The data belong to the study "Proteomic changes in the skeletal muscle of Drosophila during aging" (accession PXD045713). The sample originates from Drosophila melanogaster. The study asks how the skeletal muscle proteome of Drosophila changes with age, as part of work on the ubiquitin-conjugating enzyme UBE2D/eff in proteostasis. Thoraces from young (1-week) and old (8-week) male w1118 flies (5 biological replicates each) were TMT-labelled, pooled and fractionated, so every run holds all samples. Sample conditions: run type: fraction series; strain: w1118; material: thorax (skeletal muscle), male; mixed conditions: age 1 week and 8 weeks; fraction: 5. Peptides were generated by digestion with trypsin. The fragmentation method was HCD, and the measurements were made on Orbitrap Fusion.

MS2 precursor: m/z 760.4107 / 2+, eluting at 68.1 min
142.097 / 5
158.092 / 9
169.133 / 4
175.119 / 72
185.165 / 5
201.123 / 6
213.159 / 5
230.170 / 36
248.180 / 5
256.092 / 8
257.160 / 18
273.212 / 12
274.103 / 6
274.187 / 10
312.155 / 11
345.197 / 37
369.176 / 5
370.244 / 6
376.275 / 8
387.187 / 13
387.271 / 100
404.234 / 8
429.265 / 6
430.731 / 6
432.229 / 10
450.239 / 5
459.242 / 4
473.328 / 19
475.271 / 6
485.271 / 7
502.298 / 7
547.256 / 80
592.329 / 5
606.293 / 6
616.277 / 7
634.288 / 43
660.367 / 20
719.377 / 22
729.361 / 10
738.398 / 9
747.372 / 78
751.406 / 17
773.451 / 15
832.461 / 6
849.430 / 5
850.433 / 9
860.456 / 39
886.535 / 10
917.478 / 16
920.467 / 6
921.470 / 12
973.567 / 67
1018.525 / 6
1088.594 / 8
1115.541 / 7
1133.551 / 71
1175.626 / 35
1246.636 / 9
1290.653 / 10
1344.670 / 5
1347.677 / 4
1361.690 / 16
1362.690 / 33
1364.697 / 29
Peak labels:
158.09,y1-NH3
175.12,y1
185.17,internal-IV-CO
201.12,internal-SL
213.16,internal-IV
230.17,whole tag
256.09,internal-GTD-H2O
257.16,y2-NH3
274.10,internal-GTD
274.19,y2
345.20,b1
370.24,y3-NH3
387.19,internal-LGTD
387.27,y3
404.23,a2
432.23,b2
485.27,y4-NH3
502.30,y4
547.26,b3
606.29,a4
616.28,b4-H2O
634.29,b4
660.37,y6
719.38,a5
729.36,b5-H2O
747.37,b5
751.41,precursor-H2O++
773.45,y7
832.46,a6
860.46,b6
886.54,y8
917.48,b7
973.57,y9
1018.53,b8
1088.59,y10
1115.54,b9-H2O
1133.55,b9
1175.63,y11
1246.64,b10
Proposed sequence: (tmt)-DSDSLLGTDIVR - 0.99
Modifications: a TMT 6/10/11-plex tag on the N-terminus
Formula: C61[13C]4H111N16[15N]O24
Calculated mass: 1518.8092 Da
Precursor error: -1.6 ppm
Bonds covered: 11 of 11
Source protein: LD30995p (Dmel\CG10098, Q9VI64)
Organism: Drosophila melanogaster
Precursor neutral mass: 1518.807 Da